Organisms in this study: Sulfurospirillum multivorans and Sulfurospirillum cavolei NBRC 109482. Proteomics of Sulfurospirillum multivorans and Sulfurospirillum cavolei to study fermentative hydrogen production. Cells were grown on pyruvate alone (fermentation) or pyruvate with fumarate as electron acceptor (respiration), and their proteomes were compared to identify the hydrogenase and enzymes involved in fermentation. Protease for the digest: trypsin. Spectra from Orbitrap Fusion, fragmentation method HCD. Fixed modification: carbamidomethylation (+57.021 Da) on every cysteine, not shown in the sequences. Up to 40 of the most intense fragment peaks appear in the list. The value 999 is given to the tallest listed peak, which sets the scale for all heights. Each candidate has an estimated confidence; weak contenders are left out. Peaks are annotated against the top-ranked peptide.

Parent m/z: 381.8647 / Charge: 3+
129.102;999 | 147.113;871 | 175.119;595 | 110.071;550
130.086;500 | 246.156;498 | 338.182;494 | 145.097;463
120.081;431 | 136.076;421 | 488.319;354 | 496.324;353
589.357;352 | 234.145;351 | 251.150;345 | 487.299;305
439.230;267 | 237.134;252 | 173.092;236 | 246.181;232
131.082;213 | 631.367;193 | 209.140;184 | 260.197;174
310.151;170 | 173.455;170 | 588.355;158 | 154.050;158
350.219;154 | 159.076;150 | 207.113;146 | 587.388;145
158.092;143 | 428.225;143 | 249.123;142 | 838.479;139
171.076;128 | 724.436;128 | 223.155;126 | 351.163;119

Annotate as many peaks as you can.
147.113 y1, 246.181 y2, 496.324 y4, 724.436 y6, 838.479 y7, 159.076 b2, 129.102 y1-H2O, 130.086 y1-NH3, 131.082 a2, 350.219 internal LHV, 110.071 imm. H

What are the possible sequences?
ASM[Oxidation]NDILHVK
Est. probability: 99%

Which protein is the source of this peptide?
S-ribosylhomocysteine lyase (luxS, A0AA86AN91, Sulfurospirillum multivorans), residues 106 to 115.